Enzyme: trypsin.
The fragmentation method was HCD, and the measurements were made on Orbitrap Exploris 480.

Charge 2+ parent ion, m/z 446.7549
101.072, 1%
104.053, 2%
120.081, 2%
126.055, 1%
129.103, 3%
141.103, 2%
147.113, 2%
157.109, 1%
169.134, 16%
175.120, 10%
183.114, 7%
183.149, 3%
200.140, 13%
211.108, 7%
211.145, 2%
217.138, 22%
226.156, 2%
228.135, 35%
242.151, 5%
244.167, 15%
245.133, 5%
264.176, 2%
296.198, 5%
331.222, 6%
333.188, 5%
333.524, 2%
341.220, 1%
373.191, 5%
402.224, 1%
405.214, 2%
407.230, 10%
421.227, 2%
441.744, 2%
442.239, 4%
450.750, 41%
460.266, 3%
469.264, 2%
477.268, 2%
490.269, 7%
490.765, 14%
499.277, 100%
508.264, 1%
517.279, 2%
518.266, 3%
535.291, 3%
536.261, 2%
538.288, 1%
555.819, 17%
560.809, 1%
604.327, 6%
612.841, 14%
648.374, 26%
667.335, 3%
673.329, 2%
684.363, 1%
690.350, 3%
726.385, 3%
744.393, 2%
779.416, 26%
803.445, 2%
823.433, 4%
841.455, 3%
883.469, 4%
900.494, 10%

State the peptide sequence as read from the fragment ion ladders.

The precursor ion (m/z 446.7549, charge 2+) has a neutral mass of 891.495 Da.

With water plus a proton (19.018) as the starting point, the y ladder from the C-terminus reads:
y1 147.113: +128.095 = K
y2 244.167: +97.054 = P
y3 407.230: +163.063 = Y
y4 535.291: +128.061 = Q
y5 648.374: +113.083 = L/I
y6 779.416: +131.042 = M
Remaining mass between the last y ion and MH+: 113.09 = L/I

The peptide assignment is IMLQYPK, for which the calculated mass is 891.489 Da. Telling L from I takes more than these masses.

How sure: 0.99
Annotated peaks:
Q immonium: 101.072
M immonium: 104.053
y1-H2O: 129.103
y1: 147.113
a2: 217.138
y2-H2O: 226.156
y2: 244.167
b2: 245.133
internal MLQ: 373.191
internal LQY: 405.214
y3: 407.230
y4-H2O: 517.279
y4-NH3: 518.266
y4: 535.291
y5: 648.374
y6: 779.416
Probably co-isolated: INIPPLTEERR (3+, m/z 446.59): y1 175.120, b2 228.135, y2 331.222, b3 341.220, y3 460.266, y6 803.445, y7 900.494